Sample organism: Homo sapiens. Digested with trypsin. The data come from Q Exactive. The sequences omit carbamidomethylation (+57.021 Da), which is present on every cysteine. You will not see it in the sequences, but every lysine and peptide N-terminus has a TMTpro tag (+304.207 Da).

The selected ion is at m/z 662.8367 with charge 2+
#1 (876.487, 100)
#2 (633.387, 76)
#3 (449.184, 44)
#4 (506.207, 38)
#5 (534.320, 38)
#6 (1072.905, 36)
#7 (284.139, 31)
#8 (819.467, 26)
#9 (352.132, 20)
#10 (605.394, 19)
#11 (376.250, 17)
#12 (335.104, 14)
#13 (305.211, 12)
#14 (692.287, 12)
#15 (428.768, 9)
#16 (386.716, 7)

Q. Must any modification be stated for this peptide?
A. Yes, this peptide has oxidation on M9.

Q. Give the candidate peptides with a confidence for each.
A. ATGVWGPWM(ox) [98%]

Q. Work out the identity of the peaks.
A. int. PW 284.139, intact tag 305.211, y2 352.132, b1 376.250, y3 449.184, y4 506.207, b3 534.320, a4 605.394, b4 633.387, y5 692.287, b5 819.467, b6 876.487

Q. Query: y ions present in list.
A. y2, y3, y4 and y5.